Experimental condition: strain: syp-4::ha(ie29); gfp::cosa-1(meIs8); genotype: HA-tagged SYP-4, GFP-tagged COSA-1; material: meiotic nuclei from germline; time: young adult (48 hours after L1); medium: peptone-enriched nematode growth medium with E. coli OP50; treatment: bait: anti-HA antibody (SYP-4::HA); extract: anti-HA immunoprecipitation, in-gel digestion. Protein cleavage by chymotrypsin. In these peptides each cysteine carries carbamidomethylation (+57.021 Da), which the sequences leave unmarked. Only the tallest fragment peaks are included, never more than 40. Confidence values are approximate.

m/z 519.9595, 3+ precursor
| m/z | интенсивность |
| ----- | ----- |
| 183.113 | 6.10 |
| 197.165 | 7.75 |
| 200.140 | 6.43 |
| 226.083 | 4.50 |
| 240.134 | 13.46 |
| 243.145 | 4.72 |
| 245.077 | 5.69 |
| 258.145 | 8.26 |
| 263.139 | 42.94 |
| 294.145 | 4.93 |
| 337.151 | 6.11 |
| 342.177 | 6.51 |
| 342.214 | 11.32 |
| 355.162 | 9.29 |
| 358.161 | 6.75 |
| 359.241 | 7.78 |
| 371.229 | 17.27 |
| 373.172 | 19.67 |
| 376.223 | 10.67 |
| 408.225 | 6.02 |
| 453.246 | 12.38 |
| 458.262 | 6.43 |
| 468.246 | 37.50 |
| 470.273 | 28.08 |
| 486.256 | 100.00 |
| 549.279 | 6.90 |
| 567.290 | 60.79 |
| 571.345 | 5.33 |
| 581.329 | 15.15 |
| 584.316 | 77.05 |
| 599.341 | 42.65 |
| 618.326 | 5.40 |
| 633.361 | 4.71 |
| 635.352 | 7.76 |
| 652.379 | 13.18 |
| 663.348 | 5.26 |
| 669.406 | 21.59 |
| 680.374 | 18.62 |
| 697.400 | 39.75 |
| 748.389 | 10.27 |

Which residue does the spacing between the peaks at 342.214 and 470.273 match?
Delta = 128.059; match: glutamine (Q) (residue mass 128.059).

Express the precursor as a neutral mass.
The m/z less the proton mass (1.00728), all multiplied by 3, is 1556.857 Da.

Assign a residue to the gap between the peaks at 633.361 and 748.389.
Between the peaks lies a gap of 115.028, matching aspartate (D), for which the residue mass is 115.027.

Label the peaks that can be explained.
| m/z | ion |
|---|---|
| 263.14 | y2 +PF |
| 376.22 | y3 +L |
| 633.36 | y5 +EK |
| 748.39 | y6 +D |
| 243.15 | b2 +KN |
| 342.21 | b3 +V |
| 470.27 | b4 +Q |
| 584.32 | b5 +N |
| 697.40 | b6 +I |
| 453.25 | b4-NH3 |
| 567.29 | b5-NH3 |
| 680.37 | b6-NH3 |
| 669.41 | a6 |
| 240.13 | int EK-H2O |
| 245.08 | int DE |
| 258.15 | int EK |
| 342.18 | int NVQ |
| 355.16 | int DEK-H2O |
| 358.16 | int IDE |
| 371.23 | int EKL |
| 373.17 | int DEK |
| 486.26 | int IDEK |

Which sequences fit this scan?
KNVQNIIDEKLPF
Confidence: 0.99

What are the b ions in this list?
b2, b3, b4, b5 and b6.